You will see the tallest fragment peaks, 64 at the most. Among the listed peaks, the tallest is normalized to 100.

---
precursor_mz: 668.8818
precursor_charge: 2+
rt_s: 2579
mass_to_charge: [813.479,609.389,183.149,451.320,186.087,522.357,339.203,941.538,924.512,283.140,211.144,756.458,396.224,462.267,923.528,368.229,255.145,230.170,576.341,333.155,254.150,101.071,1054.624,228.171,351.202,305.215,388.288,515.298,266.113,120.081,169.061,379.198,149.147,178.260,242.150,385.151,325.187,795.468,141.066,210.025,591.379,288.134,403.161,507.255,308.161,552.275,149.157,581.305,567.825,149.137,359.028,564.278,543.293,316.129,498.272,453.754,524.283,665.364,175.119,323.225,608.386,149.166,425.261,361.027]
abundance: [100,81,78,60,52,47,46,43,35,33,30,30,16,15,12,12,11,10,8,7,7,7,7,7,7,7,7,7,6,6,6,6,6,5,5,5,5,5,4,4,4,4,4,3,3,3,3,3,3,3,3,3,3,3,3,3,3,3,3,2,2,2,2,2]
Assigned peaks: 451.320 [y1 +K(tmtpro)], 522.357 [y2 +A], 609.389 [y3 +S], 756.458 [y4 +F], 813.479 [y5 +G], 941.538 [y6 +Q], 1054.624 [y7 +I], 576.341 [y8(2+) +P], 186.087 [b2 +AN], 283.140 [b3 +P], 396.224 [b4 +I], 524.283 [b5 +Q], 581.305 [b6 +G], 591.379 [y3-18], 795.468 [y5-18], 923.528 [y6-18], 924.512 [y6-17], 462.267 [y6-18(2+)], 567.825 [y8-17(2+)], 169.061 [b2-17], 266.113 [b3-17], 379.198 [b4-17], 507.255 [b5-17], 564.278 [b6-17], 255.145 [a3], 368.229 [a4], 183.149 [int(PI-28)], 211.144 [int(PI)], 242.150 [int(IQ)], 325.187 [int(NPI)], 333.155 [int(QGF)], 339.203 [int(PIQ)], 543.293 [int(PIQGF)], 101.071 [imm Q], 120.081 [imm F], 305.215 [cleaved tag]
Putative peptide: ANPIQGFSAK(tmtpro)
Conf.: 0.99
Calculated monoisotopic mass: 1335.7471 Da | Precursor error: +1.4 ppm | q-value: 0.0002 | From protein: Cytochrome c oxidase subunit 4 isoform 1, mitochondrial (Cox4i1, P19783) | Position in protein: 150-159 | Precursor neutral mass: 1335.749 Da

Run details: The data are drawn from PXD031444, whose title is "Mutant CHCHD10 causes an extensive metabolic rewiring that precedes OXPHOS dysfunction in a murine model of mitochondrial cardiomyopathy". Taxon: Mus musculus. Conditions of this sample: material: heart. The peptides result from digestion with trypsin. Note that the data were acquired on Orbitrap Fusion Lumos with HCD fragmentation.